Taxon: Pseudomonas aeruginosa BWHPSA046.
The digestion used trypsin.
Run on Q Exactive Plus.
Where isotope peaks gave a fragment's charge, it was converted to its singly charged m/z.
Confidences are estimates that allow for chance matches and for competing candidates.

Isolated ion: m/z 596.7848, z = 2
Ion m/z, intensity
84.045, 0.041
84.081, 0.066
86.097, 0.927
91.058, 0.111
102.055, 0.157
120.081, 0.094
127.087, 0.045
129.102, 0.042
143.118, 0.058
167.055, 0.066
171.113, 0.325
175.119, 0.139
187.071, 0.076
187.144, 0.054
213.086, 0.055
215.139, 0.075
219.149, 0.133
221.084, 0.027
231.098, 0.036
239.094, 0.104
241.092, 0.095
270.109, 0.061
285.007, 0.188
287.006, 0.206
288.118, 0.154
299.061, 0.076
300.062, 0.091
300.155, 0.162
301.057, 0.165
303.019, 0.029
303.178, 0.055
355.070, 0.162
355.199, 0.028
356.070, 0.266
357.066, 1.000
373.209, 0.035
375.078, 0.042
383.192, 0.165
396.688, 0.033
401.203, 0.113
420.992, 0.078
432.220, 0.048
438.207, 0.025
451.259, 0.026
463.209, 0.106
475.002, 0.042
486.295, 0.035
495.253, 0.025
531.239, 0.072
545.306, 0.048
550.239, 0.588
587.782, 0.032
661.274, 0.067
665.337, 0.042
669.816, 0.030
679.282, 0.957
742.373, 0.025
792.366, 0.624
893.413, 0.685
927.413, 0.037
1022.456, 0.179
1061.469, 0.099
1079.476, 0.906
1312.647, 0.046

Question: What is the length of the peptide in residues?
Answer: It has 11 residues.

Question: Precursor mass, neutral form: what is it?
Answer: It comes to 1191.555 Da, via (m/z − 1.00728) × 2.

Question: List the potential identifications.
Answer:
  IGETLESC[Carbamidomethyl]GAR, probability 99%

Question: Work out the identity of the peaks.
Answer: 84.045 imm. E-H2O | 86.097 imm. L/I | 102.055 imm. E | 143.118 a(2) | 171.113 b(2) | 175.119 y(1) | 187.071 int. GE | 187.144 int. TL-CO | 213.086 int. ET-H2O | 215.139 int. TL | 231.098 int. ET | 270.109 int. GET-H2O | 288.118 int. GET | 300.155 b(3) | 303.178 y(3) | 373.209 a(4) | 383.192 b(4)-H2O | 396.688 y(7)^2 | 401.203 b(4) | 438.207 y(8)-H2O^2 | 463.209 y(4) | 531.239 y(10)-H2O^2 | 550.239 y(5) | 587.782 p-H2O^2 | 661.274 y(6)-H2O | 679.282 y(6) | 792.366 y(7) | 893.413 y(8) | 1022.456 y(9) | 1061.469 y(10)-H2O | 1079.476 y(10)

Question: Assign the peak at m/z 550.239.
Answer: The ion y(5) accounts for m/z 550.239: the last 5 residues (SCGAR), charge 1+.

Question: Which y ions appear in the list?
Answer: y1, y3, y4, y5, y6, y7, y8, y9 and y10.